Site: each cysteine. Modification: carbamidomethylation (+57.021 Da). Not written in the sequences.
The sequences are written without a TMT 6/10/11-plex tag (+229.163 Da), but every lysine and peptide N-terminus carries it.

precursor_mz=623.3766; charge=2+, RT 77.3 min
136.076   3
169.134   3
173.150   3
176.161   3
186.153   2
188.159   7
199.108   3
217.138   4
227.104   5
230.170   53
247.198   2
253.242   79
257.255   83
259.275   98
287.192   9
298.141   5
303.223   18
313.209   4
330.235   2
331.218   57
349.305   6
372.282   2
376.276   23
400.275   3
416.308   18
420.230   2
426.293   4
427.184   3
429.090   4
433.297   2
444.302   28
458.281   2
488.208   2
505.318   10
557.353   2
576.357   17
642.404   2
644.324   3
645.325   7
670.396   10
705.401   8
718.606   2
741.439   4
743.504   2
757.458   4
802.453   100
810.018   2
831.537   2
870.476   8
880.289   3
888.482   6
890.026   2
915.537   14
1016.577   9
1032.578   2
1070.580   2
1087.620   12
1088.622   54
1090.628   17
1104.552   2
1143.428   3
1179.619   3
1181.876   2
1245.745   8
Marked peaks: 230.17 [whole tag]; 298.14 [int(PEA)]; 303.22 [a1]; 331.22 [b1]; 376.28 [y1]; 416.31 [a2]; 426.29 [b2-H2O]; 427.18 [int(PEAE)]; 444.30 [b2]; 505.32 [y2]; 576.36 [y3]; 642.40 [a4]; 670.40 [b4]; 705.40 [y4]; 741.44 [b5]; 802.45 [y5]; 870.48 [b6]; 915.54 [y6]; 1245.75 [precursor]
Leading candidate: TIPEAEK
Match confidence: confident, 99%
Mods: only the fixed ones
Elemental formula: C50[13C]8H98N10[15N]2O17
Precursor mass error: +0.4 ppm
Matched intensity: 45%
Bonds covered: 6 of 6
Measured neutral mass: 1244.739 Da
Order not shown by the fragments: none

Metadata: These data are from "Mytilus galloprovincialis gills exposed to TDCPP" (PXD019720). Species of origin: Mytilus galloprovincialis. Sample conditions: run type: fraction series; material: gills; mixed conditions: control, solvent control (acetone) and TDCPP 10 µg/L at 7 and 28 days; extract: high pH reversed-phase peptide fraction; fraction: fraction 3. The enzyme used for digestion was trypsin. Tandem mass spectra were obtained on LTQ Orbitrap Elite.